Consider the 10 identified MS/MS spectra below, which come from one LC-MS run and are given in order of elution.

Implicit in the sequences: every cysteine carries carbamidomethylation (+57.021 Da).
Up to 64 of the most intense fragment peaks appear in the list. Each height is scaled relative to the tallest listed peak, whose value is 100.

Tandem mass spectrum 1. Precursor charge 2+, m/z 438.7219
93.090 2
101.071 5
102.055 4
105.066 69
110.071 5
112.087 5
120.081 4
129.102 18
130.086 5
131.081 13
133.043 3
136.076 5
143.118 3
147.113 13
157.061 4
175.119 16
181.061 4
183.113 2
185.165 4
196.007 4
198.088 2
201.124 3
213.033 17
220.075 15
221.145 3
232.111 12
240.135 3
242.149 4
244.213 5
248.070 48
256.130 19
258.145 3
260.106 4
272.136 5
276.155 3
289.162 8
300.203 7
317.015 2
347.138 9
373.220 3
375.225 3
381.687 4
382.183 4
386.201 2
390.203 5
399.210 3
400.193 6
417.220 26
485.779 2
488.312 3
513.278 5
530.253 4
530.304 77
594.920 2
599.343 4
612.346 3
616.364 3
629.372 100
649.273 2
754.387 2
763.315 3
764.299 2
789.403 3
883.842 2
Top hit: SCVIQNR 99%
Backbone bonds with an ion: 6 of 6
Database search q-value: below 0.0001
Organism: Entamoeba histolytica
Identified fragments:
175.119	y1
289.162	y2
417.220	y3
530.304	y4
629.372	y5
789.403	y6
248.070	b2
347.138	b3
272.136	y2-NH3
399.210	y3-H2O
400.193	y3-NH3
513.278	y4-NH3
612.346	y5-NH3
220.075	a2
232.111	internal CV-CO
242.149	internal IQ
260.106	internal CV
101.071	imm(Q)
112.087	imm(R-NH3)
133.043	imm(C(cam))

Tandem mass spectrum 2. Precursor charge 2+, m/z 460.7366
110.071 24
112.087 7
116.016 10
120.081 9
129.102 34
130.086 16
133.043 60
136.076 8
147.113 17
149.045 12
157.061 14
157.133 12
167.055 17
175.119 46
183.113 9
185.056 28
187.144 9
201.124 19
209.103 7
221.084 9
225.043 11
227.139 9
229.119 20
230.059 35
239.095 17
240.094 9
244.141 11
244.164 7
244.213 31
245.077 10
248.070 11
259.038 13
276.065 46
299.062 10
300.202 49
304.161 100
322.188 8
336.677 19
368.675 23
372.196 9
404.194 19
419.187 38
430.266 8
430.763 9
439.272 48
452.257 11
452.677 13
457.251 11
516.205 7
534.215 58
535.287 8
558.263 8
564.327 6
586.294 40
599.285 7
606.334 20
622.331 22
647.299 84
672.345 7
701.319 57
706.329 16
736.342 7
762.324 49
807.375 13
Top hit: LAHM(ox)FGTK 90%
Backbone bonds with an ion: 4 of 7
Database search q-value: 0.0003
Organism: Entamoeba histolytica
Identified fragments:
147.113	y1
599.285	y5
736.342	y6
368.675	y6 2+
807.375	y7
404.194	y7 2+
322.188	b3
129.102	y1-H2O
130.086	y1-NH3
535.287	y5-CH4SO
672.345	y6-CH4SO
336.677	y6-CH4SO 2+
372.196	y7-CH4SO 2+
157.133	a2
110.071	imm(H)
120.081	imm(F)
Another precursor seems to contribute: CDLDDER (2+, m/z 461.68): y1 175.119, b2 276.065, y2 304.161, y3 419.187, y4 534.215, y5 647.299, y6 762.324

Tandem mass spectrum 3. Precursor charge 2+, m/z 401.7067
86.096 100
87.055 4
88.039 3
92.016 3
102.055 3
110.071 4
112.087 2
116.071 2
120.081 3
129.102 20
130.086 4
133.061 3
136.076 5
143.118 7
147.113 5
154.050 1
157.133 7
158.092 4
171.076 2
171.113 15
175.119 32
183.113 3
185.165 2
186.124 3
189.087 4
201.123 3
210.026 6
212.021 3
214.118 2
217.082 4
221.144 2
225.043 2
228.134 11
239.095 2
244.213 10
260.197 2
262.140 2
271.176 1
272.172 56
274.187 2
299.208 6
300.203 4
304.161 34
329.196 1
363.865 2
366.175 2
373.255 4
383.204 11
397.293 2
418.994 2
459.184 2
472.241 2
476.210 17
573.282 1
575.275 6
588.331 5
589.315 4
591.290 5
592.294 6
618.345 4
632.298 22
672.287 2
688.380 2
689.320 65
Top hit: LGGVGDER 99%
Backbone bonds with an ion: 6 of 7
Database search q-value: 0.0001
Organism: Entamoeba histolytica
Identified fragments:
175.119	y1
304.161	y2
476.210	y4
575.275	y5
632.298	y6
689.320	y7
171.113	b2
228.134	b3
158.092	y1-NH3
459.184	y4-NH3
672.287	y7-NH3
143.118	a2
214.118	internal GGV
86.096	imm(L/I)
88.039	imm(D)
102.055	imm(E)
112.087	imm(R-NH3)

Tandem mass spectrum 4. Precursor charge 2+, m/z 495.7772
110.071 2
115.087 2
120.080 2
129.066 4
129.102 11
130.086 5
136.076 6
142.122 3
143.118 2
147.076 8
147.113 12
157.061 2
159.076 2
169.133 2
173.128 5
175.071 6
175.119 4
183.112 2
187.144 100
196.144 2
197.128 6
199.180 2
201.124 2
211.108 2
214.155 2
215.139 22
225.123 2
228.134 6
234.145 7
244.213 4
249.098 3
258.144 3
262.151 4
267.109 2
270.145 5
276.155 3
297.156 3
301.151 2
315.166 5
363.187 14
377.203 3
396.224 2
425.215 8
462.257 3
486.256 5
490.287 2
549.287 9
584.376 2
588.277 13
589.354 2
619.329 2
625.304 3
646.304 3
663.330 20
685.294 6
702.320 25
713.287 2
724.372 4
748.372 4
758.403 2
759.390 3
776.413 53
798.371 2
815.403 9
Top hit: TIINSVSEK 99%
Backbone bonds with an ion: 7 of 8
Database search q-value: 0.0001
Organism: Entamoeba histolytica
Identified fragments:
147.113	y1
276.155	y2
363.187	y3
462.257	y4
549.287	y5
663.330	y6
776.413	y7
215.139	b2
129.102	y1-H2O
130.086	y1-NH3
258.144	y2-H2O
646.304	y6-NH3
758.403	y7-H2O
759.390	y7-NH3
197.128	b2-H2O
187.144	a2
228.134	internal IN
297.156	internal INS-H2O
301.151	internal NSV
315.166	internal INS
Another precursor seems to contribute: SSLNYYSR (2+, m/z 495.24): b2 175.071, y1 175.119, y2 262.151, y3 425.215, y4 588.277, y5 702.320, y6 815.403

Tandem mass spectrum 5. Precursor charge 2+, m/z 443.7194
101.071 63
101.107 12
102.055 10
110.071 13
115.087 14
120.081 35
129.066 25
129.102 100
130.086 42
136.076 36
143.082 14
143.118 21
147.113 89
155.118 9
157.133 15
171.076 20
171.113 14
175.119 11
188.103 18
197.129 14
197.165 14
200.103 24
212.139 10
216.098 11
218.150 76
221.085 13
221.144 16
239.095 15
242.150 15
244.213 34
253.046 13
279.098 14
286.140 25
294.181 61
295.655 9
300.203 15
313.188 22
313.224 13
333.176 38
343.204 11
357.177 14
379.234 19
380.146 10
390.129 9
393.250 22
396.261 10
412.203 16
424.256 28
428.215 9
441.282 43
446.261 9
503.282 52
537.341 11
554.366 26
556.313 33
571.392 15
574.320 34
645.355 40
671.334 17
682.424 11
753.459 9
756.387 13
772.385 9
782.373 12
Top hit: NTDYVFK 99%
Backbone bonds with an ion: 6 of 6
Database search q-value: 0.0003
Organism: Entamoeba histolytica
Identified fragments:
147.113	y1
294.181	y2
393.250	y3
556.313	y4
671.334	y5
772.385	y6
216.098	b2
129.102	y1-H2O
130.086	y1-NH3
188.103	a2
380.146	internal TDY
101.107	imm(K)
120.081	imm(F)
136.076	imm(Y)
Another precursor seems to contribute: KLAQLQAAGIDAK (3+, m/z 442.93): y2 218.150, b3 313.224, y3 333.176, b4 441.282, y4 446.261, y5 503.282, b5 554.366, y6 574.320, y7 645.355, b6 682.424, b7 753.459

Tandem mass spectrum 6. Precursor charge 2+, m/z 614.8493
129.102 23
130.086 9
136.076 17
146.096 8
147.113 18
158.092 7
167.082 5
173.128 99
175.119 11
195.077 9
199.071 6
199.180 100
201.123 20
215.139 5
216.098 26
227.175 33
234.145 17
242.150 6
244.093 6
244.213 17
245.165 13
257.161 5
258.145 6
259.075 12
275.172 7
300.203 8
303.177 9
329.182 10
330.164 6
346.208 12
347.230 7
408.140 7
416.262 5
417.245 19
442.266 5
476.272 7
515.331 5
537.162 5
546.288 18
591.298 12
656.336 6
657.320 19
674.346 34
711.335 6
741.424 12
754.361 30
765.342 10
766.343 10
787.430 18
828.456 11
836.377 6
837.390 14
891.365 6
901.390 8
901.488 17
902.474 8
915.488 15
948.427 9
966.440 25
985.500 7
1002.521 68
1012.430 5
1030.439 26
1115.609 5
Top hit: LITNIQEAAQK 99%
Backbone bonds with an ion: 9 of 10
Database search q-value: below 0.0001
Identified fragments:
147.113	y1
275.172	y2
346.208	y3
417.245	y4
546.288	y5
674.346	y6
787.430	y7
1002.521	y9
1115.609	y10
227.175	b2
442.266	b4
129.102	y1-H2O
130.086	y1-NH3
257.161	y2-H2O
258.145	y2-NH3
329.182	y3-NH3
656.336	y6-H2O
657.320	y6-NH3
985.500	y9-NH3
199.180	a2
215.139	internal IT
216.098	internal TN
242.150	internal IQ
Another precursor seems to contribute: SIEM(ox)YDEISK (2+, m/z 615.78): b2 201.123, y2 234.145, b3 330.164, y3 347.230, y4 476.272, y5 591.298, y6 754.361, y8 1030.439

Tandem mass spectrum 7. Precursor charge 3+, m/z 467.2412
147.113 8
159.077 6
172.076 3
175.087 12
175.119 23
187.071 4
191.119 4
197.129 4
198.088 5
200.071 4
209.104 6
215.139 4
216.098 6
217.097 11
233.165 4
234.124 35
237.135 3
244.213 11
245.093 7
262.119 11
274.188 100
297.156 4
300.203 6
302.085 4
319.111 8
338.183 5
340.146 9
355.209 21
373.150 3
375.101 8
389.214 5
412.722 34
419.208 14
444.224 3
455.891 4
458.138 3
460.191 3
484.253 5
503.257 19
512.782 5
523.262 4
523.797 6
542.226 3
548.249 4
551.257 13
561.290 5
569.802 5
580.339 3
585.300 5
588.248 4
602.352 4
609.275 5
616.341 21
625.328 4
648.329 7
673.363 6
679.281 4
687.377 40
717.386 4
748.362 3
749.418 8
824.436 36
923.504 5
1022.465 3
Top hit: NFNTVHALNDVR 99%
Backbone bonds with an ion: 10 of 11
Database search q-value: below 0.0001
Organism: Entamoeba histolytica
Identified fragments:
175.119	y1
274.188	y2
389.214	y3
503.257	y4
616.341	y5
687.377	y6
824.436	y7
412.722	y7 2+
923.504	y8
512.782	y9 2+
569.802	y10 2+
262.119	b2
561.290	y10-NH3 2+
245.093	b2-NH3
234.124	a2
198.088	internal NT-H2O
209.104	internal HA
216.098	internal NT
237.135	internal VH
338.183	internal TVH

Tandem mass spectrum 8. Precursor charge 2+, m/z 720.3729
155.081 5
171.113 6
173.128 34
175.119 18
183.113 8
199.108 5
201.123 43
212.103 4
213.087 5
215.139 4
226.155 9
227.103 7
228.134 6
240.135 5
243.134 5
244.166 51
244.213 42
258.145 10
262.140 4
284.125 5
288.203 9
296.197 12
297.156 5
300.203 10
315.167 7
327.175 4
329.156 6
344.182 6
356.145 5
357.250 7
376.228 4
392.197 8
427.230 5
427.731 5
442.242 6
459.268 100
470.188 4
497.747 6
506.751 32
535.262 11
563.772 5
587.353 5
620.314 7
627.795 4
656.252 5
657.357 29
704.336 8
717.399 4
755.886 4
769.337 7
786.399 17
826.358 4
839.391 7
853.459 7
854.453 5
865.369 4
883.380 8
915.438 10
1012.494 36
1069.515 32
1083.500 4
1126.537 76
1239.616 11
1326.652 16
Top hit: ISLGGPEEGNELPK 99%
Backbone bonds with an ion: 10 of 13
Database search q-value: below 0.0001
Organism: Entamoeba histolytica
Identified fragments:
244.166	y2
357.250	y3
657.357	y6
786.399	y7
915.438	y8
1012.494	y9
506.751	y9 2+
1069.515	y10
535.262	y10 2+
1126.537	y11
563.772	y11 2+
1239.616	y12
620.314	y12 2+
1326.652	y13
201.123	b2
1083.500	b11
226.155	y2-H2O
497.747	y9-H2O 2+
183.113	b2-H2O
296.197	b3-H2O
173.128	a2
155.081	internal GP
171.113	internal LG
199.108	internal PE-CO
212.103	internal GGP
215.139	internal EL-CO
227.103	internal PE
228.134	internal LGG
240.135	internal SLG-H2O
243.134	internal EL
258.145	internal SLG
284.125	internal GPE
315.167	internal SLGG
356.145	internal PEE
656.252	internal PEEGNE

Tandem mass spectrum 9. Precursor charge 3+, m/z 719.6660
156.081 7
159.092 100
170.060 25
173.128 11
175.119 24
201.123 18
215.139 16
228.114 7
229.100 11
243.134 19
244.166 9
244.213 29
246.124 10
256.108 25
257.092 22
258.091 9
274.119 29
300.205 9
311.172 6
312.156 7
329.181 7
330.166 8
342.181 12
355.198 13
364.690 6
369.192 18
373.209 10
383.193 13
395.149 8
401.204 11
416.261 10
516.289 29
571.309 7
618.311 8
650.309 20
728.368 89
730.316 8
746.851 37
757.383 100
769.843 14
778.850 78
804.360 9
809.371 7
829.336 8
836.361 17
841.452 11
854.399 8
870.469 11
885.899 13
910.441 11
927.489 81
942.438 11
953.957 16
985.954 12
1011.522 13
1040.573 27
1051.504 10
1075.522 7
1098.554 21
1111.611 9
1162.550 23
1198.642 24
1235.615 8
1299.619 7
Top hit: WSIVDPCHSM(ox)SLPDNQVR 99%
Backbone bonds with an ion: 12 of 17
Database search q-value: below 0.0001
Identified fragments:
175.119	y1
516.289	y4
728.368	y6
364.690	y6 2+
841.452	y7
1075.522	y9
1162.550	y10
1299.619	y11
650.309	y11 2+
778.850	y13 2+
836.361	y14 2+
885.899	y15 2+
942.438	y16 2+
985.954	y17 2+
274.119	b2
1011.522	y9-CH4SO
1098.554	y10-CH4SO
1235.615	y11-CH4SO
618.311	y11-CH4SO 2+
746.851	y13-CH4SO 2+
769.843	y13-H2O 2+
804.360	y14-CH4SO 2+
910.441	y16-CH4SO 2+
953.957	y17-CH4SO 2+
256.108	b2-H2O
369.192	b3-H2O
246.124	a2
173.128	internal SI-CO
201.123	internal SI
258.091	internal PC
312.156	internal VDP
395.149	internal PCH
159.092	imm(W)

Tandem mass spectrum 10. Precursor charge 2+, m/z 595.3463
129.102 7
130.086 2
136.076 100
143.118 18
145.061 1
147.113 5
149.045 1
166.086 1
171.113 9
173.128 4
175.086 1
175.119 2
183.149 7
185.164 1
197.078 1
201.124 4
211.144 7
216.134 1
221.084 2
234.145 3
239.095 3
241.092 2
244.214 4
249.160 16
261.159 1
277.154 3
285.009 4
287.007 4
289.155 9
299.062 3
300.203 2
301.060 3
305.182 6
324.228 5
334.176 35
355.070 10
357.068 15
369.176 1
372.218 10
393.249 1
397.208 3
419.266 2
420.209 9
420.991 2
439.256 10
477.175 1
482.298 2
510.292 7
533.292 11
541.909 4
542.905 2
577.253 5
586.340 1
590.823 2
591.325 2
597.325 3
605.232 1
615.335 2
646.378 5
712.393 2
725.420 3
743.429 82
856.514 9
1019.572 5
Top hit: GLYIPLLDASK 99%
Backbone bonds with an ion: 9 of 10
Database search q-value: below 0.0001
Organism: Entamoeba histolytica
Identified fragments:
147.113	y1
234.145	y2
305.182	y3
420.209	y4
533.292	y5
646.378	y6
743.429	y7
372.218	y7 2+
856.514	y8
1019.572	y9
510.292	y9 2+
171.113	b2
334.176	b3
129.102	y1-H2O
130.086	y1-NH3
216.134	y2-H2O
725.420	y7-H2O
143.118	a2
586.340	p-H2O 2+
183.149	internal IP-CO
211.144	internal IP
249.160	internal LY-CO
277.154	internal LY
324.228	internal IPL
439.256	internal PLLD
597.325	internal PLLDAS
136.076	imm(Y)

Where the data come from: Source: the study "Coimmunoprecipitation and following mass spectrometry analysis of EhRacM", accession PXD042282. Derived from Entamoeba histolytica HM-1:IMSS. Sample details: strain: HM-1:IMSS; material: trophozoites; genotype: HA-EhRacM overexpression; treatment: DSP crosslinking; medium: BIS medium; extract: anti-HA co-immunoprecipitation eluate. Proteolytic enzyme: trypsin. Note that the instrument was Orbitrap Fusion Lumos.